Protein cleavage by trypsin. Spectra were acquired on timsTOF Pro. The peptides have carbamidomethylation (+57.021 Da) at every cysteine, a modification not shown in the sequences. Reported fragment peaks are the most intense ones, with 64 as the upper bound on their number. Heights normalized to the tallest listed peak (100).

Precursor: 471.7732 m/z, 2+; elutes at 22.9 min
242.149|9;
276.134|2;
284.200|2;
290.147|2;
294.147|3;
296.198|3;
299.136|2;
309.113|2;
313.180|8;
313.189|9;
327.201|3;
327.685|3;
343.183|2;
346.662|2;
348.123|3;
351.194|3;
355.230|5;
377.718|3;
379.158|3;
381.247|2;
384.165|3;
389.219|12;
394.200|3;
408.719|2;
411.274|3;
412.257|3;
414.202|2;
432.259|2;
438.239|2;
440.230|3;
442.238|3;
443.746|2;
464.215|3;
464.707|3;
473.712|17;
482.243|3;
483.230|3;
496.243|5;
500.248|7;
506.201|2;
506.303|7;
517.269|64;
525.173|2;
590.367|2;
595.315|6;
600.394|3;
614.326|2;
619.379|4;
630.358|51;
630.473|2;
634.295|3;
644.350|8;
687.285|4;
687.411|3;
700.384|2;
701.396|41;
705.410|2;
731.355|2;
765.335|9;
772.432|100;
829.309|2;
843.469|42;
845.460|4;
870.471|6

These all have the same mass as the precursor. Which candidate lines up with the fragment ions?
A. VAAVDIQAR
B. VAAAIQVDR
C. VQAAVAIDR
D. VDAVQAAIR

Answer: B, VAAAIQVDR.

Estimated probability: 99%
Assignments:
290.147: y2
389.219: y3
517.269: y4
630.358: y5
701.396: y6
772.432: y7
843.469: y8
242.149: b3
313.189: b4
500.248: y4-NH3
377.718: y7-H2O 2+
327.201: AAAI internal
412.257: AIQV internal